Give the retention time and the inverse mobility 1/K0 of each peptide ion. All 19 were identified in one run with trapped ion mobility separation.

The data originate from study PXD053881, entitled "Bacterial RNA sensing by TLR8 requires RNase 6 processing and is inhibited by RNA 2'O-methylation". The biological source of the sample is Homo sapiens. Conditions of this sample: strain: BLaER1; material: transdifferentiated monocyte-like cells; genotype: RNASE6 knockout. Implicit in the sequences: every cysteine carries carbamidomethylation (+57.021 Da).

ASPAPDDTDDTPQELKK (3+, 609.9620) RT 19.0 min; 1/K0 = 0.851
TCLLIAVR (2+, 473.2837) RT 51.0 min; 1/K0 = 0.846
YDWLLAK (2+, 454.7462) RT 60.1 min; 1/K0 = 0.803
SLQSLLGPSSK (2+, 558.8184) RT 46.6 min; 1/K0 = 0.887
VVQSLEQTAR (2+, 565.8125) RT 15.2 min; 1/K0 = 0.895
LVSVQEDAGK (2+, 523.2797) RT 14.2 min; 1/K0 = 0.847
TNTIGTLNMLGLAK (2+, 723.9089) RT 74.7 min; 1/K0 = 0.980
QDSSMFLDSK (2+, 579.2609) RT 33.5 min; 1/K0 = 0.887
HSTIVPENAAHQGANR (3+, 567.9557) RT 8.3 min; 1/K0 = 0.888
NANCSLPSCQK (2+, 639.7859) RT 9.3 min; 1/K0 = 0.917
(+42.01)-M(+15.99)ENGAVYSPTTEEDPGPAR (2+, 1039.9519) RT 44.1 min; 1/K0 = 1.148
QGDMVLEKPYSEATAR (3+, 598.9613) RT 36.4 min; 1/K0 = 0.817
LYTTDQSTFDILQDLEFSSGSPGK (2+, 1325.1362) RT 89.7 min; 1/K0 = 1.355
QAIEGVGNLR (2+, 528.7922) RT 30.2 min; 1/K0 = 0.852
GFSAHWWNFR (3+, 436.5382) RT 66.6 min; 1/K0 = 0.745
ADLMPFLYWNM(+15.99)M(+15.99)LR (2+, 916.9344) RT 89.1 min; 1/K0 = 1.106
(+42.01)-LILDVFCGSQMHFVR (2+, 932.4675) RT 89.0 min; 1/K0 = 1.189
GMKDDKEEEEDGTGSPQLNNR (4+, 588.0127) RT 11.0 min; 1/K0 = 0.877
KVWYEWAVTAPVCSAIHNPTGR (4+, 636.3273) RT 72.5 min; 1/K0 = 0.929